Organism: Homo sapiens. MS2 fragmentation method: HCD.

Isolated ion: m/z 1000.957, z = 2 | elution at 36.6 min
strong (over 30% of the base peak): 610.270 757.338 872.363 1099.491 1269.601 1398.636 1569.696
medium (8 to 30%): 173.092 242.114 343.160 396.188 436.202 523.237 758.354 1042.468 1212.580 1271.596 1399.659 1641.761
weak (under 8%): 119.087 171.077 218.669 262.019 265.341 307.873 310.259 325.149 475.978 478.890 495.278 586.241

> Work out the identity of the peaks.
436.202 y4
523.237 y5 +S
610.270 y6 +S
757.338 y7 +F
872.363 y8 +D
1042.468 y10 +GI
1099.491 y11 +G
1212.580 y12 +L
1269.601 y13 +G
1398.636 y14 +E
1569.696 y16 +GN
173.092 b2 +AT
242.114 b3-H2O
343.160 b4-H2O
586.241 b7-NH3

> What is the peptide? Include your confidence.
ATSTAGNEGLGGIDFSSSSDK, probability 0.99

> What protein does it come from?
Nucleoporin p58/p45 (NUP58, Q9BVL2), residues 207 to 227.

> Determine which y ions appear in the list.
y4, y5, y6, y7, y8, y10, y11, y12, y13, y14 and y16.

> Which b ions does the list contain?
b2.